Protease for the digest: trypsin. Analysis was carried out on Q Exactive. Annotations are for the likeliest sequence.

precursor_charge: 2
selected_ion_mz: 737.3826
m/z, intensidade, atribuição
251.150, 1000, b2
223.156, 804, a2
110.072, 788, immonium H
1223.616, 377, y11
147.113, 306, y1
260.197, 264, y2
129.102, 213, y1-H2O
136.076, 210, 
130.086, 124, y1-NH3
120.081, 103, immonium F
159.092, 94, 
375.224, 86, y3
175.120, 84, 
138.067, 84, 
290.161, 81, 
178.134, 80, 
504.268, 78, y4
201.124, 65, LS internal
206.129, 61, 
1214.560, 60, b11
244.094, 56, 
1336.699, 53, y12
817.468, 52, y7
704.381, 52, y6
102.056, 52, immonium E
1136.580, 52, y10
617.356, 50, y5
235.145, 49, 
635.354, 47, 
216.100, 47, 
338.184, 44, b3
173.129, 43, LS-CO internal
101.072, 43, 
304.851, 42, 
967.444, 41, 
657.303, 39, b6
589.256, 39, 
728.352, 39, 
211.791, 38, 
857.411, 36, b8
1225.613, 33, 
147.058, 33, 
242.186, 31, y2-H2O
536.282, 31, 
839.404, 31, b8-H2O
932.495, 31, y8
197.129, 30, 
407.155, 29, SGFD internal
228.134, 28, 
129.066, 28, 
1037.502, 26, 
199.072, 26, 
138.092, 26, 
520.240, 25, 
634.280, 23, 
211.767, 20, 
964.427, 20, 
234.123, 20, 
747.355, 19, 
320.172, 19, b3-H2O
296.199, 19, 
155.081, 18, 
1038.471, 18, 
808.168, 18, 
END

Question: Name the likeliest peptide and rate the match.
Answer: HLSGFDLSIEDLK (firm, 99%)

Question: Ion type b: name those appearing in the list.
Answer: b2, b3, b6, b8 and b11.

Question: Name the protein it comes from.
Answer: Transketolase (tkt, P45694), residues 77 to 89.

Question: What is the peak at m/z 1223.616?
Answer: m/z 1223.616 = y11; the last 11 residues (SGFDLSIEDLK), charge 1+.